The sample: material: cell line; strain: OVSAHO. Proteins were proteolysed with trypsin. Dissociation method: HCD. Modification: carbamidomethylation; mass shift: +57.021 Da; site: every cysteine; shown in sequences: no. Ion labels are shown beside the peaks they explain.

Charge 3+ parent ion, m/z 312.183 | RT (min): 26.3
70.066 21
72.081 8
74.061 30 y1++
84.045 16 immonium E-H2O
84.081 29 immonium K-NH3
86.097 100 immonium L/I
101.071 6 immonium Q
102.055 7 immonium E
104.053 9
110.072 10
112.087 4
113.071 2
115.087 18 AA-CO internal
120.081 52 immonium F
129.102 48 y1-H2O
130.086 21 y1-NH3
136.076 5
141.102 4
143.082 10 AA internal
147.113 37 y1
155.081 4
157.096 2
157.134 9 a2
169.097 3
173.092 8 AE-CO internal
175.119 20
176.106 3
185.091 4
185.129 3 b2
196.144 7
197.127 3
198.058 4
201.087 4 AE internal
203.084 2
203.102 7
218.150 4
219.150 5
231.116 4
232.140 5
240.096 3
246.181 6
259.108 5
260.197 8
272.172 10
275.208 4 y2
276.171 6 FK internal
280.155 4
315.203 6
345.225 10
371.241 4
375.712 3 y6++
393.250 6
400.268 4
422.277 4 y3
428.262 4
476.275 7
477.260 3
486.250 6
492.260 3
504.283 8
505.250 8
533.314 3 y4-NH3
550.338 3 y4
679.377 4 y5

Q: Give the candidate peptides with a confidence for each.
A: LAAEQFKK
Confidence: high

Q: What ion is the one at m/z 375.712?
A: mz=375.712; ion=y6++; description=the last 6 residues (AEQFKK), charge 2+